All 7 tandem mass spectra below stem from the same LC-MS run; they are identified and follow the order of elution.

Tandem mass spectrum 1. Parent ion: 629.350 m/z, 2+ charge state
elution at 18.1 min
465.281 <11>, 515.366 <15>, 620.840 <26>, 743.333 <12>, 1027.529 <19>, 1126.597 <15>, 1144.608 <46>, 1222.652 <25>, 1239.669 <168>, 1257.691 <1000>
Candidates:
1) QAEREEKRVL (90%)
Modified residues: none
Taxon: Homo sapiens
Neutral mass: 1256.685 Da
Fragment annotation: 515.366 (y4), 465.281 (y7 2+), 743.333 (b6), 1027.529 (b8), 1126.597 (b9), 620.840 (prec-NH3 2+), 1257.691 (prec)

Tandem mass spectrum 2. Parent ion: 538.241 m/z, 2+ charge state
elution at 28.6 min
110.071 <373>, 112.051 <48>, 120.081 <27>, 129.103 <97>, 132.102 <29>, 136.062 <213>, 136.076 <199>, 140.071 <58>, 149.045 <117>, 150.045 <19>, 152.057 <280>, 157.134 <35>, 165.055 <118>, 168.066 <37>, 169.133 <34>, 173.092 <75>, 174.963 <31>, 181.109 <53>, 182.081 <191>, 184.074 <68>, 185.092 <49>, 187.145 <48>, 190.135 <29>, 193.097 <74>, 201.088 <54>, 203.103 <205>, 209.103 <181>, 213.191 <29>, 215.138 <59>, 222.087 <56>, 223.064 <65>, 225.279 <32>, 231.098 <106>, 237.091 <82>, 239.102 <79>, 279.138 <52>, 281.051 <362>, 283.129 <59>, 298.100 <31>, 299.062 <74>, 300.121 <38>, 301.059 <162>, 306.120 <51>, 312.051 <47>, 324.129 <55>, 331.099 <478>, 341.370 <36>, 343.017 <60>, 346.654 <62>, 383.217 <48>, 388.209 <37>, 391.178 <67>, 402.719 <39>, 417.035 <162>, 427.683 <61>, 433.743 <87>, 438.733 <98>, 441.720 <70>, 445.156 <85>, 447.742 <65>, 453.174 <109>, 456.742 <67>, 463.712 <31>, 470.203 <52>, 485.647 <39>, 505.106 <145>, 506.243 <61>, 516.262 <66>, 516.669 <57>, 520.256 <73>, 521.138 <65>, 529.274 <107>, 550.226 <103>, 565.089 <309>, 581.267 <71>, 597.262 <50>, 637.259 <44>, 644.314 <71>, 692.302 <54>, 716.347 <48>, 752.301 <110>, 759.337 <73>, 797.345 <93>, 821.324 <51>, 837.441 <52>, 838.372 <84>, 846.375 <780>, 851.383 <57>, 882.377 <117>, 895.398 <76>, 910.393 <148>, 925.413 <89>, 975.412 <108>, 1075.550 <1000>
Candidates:
1) ATGYGFAEPY (90%)
Modified residues: none
Taxon: Homo sapiens
Neutral mass: 1074.467 Da
Fragment annotation: 182.081 (y1), 279.138 (y2), 846.375 (y7), 173.092 (b2), 597.262 (b6), 797.345 (b8), 120.081 (immonium F), 136.076 (immonium Y)

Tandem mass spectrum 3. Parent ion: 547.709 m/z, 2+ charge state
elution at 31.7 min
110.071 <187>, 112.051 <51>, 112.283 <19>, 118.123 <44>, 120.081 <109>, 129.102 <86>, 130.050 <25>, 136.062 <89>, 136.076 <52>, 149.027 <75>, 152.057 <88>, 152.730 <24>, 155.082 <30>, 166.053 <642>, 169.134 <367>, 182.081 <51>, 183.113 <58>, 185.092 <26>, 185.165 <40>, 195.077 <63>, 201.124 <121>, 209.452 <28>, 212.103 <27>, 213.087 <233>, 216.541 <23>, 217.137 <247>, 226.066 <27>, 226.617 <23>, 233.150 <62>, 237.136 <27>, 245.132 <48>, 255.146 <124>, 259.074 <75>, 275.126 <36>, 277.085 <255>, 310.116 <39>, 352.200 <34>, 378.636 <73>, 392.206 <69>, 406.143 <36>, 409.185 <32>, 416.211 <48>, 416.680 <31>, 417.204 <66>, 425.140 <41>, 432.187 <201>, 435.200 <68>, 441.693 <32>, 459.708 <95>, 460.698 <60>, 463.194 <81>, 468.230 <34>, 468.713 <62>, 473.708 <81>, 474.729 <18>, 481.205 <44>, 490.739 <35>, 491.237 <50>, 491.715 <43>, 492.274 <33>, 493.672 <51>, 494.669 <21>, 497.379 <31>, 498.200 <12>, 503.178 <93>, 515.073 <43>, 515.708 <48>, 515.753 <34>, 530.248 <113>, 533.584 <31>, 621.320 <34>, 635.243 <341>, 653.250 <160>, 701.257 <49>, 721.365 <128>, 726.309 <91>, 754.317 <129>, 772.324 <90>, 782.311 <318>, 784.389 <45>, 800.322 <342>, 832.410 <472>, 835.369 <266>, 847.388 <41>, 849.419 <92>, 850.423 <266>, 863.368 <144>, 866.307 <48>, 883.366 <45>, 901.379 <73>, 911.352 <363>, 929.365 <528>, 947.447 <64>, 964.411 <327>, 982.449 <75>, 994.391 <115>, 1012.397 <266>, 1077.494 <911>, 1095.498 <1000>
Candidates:
1) EVDHGDFEM[Oxidation] (99%)
Modified residues: oxidation on M9
Taxon: Homo sapiens
Neutral mass: 1093.403 Da
Fragment annotation: 166.053 (y1), 866.307 (y7), 481.205 (b4), 653.250 (b6), 800.322 (b7), 929.365 (b8), 277.085 (y2-H2O), 463.194 (b4-H2O), 635.243 (b6-H2O), 782.311 (b7-H2O), 911.352 (b8-H2O), 201.124 (a2), 772.324 (a7), 515.708 (prec-CH4SO 2+), 310.116 (int DHG), 409.185 (int VDHG), 425.140 (int DHGD), 110.071 (immonium H), 120.081 (immonium F)

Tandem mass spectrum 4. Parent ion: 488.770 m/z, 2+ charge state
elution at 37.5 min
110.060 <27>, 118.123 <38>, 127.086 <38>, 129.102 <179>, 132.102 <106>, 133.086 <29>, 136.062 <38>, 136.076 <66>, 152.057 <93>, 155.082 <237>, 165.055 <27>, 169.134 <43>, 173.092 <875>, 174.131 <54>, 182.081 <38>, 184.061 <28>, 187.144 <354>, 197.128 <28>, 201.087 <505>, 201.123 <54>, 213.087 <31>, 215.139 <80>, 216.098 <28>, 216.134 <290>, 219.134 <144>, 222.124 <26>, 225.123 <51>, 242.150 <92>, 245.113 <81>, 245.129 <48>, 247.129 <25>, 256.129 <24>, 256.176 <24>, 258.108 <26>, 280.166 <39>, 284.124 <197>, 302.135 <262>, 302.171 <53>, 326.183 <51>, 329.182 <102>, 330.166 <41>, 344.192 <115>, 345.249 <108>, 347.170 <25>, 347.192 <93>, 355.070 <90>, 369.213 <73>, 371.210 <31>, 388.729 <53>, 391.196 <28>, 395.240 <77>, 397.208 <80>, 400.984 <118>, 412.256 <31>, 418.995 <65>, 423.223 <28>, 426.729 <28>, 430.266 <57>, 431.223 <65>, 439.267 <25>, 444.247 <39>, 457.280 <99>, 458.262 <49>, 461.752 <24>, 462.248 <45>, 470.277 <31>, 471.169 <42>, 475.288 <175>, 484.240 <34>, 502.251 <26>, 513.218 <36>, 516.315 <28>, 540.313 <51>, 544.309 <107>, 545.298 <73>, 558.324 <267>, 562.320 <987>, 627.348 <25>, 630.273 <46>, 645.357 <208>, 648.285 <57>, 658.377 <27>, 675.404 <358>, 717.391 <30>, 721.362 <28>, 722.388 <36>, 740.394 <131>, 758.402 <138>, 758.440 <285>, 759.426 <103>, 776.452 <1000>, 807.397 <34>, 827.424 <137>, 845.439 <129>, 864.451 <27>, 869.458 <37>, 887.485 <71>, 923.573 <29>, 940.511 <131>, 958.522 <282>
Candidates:
1) AETLSKQSI (99%)
Modified residues: none
Taxon: Homo sapiens
Neutral mass: 975.525 Da
Fragment annotation: 132.102 (y1), 219.134 (y2), 347.192 (y3), 475.288 (y4), 562.320 (y5), 675.404 (y6), 776.452 (y7), 388.729 (y7 2+), 201.087 (b2), 302.135 (b3), 502.251 (b5), 758.402 (b7), 845.439 (b8), 423.223 (b8 2+), 201.123 (y2-H2O), 329.182 (y3-H2O), 330.166 (y3-NH3), 457.280 (y4-H2O), 458.262 (y4-NH3), 544.309 (y5-H2O), 545.298 (y5-NH3), 658.377 (y6-NH3), 758.440 (y7-H2O), 759.426 (y7-NH3), 887.485 (y8-H2O), 444.247 (y8-H2O 2+), 284.124 (b3-H2O), 397.208 (b4-H2O), 484.240 (b5-H2O), 740.394 (b7-H2O), 827.424 (b8-H2O), 173.092 (a2), 187.144 (int TL-CO), 197.128 (int TL-H2O), 215.139 (int TL), 216.098 (int QS), 216.134 (int SK), 302.171 (int TLS), 326.183 (int SKQ-H2O), 344.192 (int SKQ), 430.266 (int TLSK), 431.223 (int SKQS)

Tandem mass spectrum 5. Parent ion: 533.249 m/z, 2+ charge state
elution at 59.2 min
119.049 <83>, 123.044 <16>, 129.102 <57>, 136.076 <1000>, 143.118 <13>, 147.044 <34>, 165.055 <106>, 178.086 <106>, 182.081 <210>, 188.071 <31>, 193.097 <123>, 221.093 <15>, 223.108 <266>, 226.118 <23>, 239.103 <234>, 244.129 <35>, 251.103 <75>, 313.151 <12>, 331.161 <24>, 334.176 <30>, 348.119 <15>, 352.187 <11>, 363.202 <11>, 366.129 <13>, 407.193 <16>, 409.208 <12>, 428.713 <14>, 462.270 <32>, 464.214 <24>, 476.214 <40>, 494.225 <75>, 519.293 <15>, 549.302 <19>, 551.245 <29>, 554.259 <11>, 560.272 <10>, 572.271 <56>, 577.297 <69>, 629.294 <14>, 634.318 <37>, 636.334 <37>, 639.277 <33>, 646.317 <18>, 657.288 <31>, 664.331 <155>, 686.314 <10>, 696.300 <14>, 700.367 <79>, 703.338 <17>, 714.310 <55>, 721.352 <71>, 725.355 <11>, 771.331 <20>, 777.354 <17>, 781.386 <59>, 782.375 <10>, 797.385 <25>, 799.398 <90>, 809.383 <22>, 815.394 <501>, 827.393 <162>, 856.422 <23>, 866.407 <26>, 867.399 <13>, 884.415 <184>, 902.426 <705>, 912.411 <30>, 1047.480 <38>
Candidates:
1) YSDKYGLGY (99%)
Modified residues: none
Taxon: Homo sapiens
Neutral mass: 1064.483 Da
Fragment annotation: 182.081 (y1), 239.103 (y2), 352.187 (y3), 409.208 (y4), 572.271 (y5), 700.367 (y6), 815.394 (y7), 902.426 (y8), 251.103 (b2), 366.129 (b3), 494.225 (b4), 657.288 (b5), 714.310 (b6), 827.393 (b7), 884.415 (b8), 221.093 (y2-H2O), 334.176 (y3-H2O), 797.385 (y7-H2O), 348.119 (b3-H2O), 476.214 (b4-H2O), 639.277 (b5-H2O), 696.300 (b6-H2O), 809.383 (b7-H2O), 866.407 (b8-H2O), 223.108 (a2), 629.294 (a5), 686.314 (a6), 799.398 (a7), 856.422 (a8), 244.129 (int DK), 313.151 (int SDK-H2O), 331.161 (int SDK), 407.193 (int DKY), 462.270 (int KYGL), 464.214 (int DKYG), 136.076 (immonium Y)

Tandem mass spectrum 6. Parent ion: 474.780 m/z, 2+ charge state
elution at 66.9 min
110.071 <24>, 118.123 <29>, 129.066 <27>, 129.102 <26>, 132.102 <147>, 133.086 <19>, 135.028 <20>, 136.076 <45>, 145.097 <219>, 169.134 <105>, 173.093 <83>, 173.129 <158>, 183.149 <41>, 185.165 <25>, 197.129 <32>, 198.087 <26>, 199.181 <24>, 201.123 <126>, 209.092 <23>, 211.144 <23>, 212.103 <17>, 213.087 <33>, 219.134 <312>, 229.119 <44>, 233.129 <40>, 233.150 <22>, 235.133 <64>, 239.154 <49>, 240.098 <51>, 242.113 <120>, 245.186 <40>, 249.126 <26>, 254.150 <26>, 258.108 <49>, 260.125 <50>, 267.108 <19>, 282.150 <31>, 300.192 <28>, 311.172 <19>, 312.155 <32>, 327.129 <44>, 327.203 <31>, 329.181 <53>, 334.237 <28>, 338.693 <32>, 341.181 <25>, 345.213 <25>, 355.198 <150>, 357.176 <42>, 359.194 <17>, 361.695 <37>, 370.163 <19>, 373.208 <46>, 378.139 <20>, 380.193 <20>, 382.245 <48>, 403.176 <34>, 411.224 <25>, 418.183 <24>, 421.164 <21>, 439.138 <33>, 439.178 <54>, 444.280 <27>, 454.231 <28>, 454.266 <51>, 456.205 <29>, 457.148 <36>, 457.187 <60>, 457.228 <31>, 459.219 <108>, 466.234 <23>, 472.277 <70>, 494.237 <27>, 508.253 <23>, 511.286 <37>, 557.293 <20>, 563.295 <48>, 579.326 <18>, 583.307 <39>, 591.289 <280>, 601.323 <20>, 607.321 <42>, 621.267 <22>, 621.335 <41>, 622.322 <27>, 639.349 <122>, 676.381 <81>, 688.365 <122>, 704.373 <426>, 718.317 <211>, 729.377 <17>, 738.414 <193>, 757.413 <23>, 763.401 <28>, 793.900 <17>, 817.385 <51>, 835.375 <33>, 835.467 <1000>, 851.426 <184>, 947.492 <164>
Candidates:
1) IPVQEHLL (99%)
Modified residues: none
Taxon: Homo sapiens
Neutral mass: 947.545 Da
Fragment annotation: 132.102 (y1), 245.186 (y2), 382.245 (y3), 511.286 (y4), 639.349 (y5), 738.414 (y6), 835.467 (y7), 211.144 (b2), 704.373 (b6), 621.335 (y5-H2O), 622.322 (y5-NH3), 311.172 (y5-H2O 2+), 183.149 (a2), 676.381 (a6), 357.176 (int VQE), 380.193 (int EHL), 454.231 (int PVQE), 494.237 (int VQEH), 508.253 (int QEHL), 591.289 (int PVQEH), 110.071 (immonium H)

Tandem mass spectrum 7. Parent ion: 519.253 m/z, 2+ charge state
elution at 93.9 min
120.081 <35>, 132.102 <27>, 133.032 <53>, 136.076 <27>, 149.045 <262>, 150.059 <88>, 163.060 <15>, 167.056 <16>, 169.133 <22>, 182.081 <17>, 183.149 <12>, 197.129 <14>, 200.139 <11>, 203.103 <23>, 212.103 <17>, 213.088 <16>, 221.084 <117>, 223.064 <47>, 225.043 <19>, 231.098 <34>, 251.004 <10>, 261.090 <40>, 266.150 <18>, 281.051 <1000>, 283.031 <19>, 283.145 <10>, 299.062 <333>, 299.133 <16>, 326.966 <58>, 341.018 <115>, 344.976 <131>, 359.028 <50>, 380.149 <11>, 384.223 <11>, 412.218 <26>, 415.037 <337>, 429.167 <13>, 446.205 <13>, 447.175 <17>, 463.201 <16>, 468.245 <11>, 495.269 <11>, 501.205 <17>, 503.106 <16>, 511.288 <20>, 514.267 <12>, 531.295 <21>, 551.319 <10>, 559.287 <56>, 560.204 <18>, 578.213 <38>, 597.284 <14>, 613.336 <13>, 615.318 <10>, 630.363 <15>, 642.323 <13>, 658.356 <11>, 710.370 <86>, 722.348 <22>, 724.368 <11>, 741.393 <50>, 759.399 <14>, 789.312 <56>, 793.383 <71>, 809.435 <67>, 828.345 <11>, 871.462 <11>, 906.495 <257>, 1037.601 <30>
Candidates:
1) FPSNLVTEM (90%)
Modified residues: none
Taxon: Homo sapiens
Neutral mass: 1036.491 Da
Fragment annotation: 150.059 (y1), 380.149 (y3), 793.383 (y7), 446.205 (b4), 559.287 (b5), 658.356 (b6), 759.399 (b7), 261.090 (y2-H2O), 741.393 (b7-H2O), 531.295 (a5), 630.363 (a6), 120.081 (immonium F)

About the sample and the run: The origin of the sample is Homo sapiens. Sample conditions: material: primary tumor tissue (rectum); clinical group: rectum adenocarcinoma; extract: HLA class I peptides (W6/32 immunoprecipitation). No protease was used to prepare these peptides. MS used: Orbitrap Ascend.